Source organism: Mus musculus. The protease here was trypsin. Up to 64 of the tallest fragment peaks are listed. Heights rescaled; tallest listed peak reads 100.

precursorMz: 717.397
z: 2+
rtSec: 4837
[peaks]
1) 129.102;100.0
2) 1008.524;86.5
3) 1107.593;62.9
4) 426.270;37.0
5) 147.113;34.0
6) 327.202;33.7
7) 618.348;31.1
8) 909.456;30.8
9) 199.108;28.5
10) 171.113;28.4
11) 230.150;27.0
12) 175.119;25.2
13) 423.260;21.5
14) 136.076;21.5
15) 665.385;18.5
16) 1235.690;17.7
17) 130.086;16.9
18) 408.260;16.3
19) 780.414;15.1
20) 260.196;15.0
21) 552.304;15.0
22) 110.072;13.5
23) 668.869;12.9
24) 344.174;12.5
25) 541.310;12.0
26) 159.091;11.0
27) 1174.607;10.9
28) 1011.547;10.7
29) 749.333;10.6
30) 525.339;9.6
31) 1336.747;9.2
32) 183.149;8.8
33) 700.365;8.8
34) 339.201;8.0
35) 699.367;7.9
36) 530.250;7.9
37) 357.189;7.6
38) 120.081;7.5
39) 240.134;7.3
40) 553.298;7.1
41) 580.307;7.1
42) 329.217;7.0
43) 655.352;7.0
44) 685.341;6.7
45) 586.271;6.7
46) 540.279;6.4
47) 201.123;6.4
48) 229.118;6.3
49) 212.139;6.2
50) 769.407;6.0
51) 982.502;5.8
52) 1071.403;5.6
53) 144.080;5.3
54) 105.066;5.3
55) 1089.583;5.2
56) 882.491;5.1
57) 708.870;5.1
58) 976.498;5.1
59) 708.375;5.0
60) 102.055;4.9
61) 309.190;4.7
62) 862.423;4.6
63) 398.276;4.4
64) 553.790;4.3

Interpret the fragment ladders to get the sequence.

Neutral mass 1432.779 Da (precursor m/z 717.397, 2+).

y ladder, starting at 19.018 for water plus a proton, read from the C-terminus:
y1 147.113: +128.095 = K
y2 260.196: +113.083 = L/I
y3 423.260: +163.064 = Y
y4 552.304: +129.044 = E
y5 665.385: +113.081 = L/I
y6 780.414: +115.029 = D
y7 909.456: +129.042 = E
y8 1008.524: +99.068 = V
y9 1107.593: +99.069 = V
y10 1235.690: +128.097 = K
y11 1336.747: +101.057 = T
From the last y ion up to MH+: 97.04 = P

The b ladder begins at 1.007 (a proton) and is read from the N-terminus:
b2 199.108: +198.101 = possibly P + T (order not shown)
b3 327.202: +128.094 = K
b4 426.270: +99.068 = V
b5 525.339: +99.069 = V
b7 769.407: +244.068 = possibly D + E (order not shown)
b8 882.491: +113.084 = L/I
b10 1174.607: +292.116 = possibly E + Y (order not shown)
MH+ minus water minus the last b ion: 241.17 = possibly K + L/I (order not shown)

The matched peptide reads PTKVVEDIEYLK and has a calculated mass of 1432.781 Da. Caveat: nothing in these steps tells L from I.

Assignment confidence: firm, 99%
Peak identities: 147.113 = y1 | 260.196 = y2 | 423.260 = y3 | 552.304 = y4 | 665.385 = y5 | 780.414 = y6 | 909.456 = y7 | 1008.524 = y8 | 1107.593 = y9 | 1235.690 = y10 | 618.348 = y10^2 | 1336.747 = y11 | 668.869 = y11^2 | 199.108 = b2 | 327.202 = b3 | 426.270 = b4 | 525.339 = b5 | 769.407 = b7 | 882.491 = b8 | 1174.607 = b10 | 129.102 = y1-18 | 130.086 = y1-17 | 1089.583 = y9-18 | 309.190 = b3-18 | 408.260 = b4-18 | 171.113 = a2 | 398.276 = a4 | 201.123 = internal VE-28 | 212.139 = internal TK-18 | 229.118 = internal VE | 230.150 = internal TK | 329.217 = internal TKV | 102.055 = imm E | 136.076 = imm Y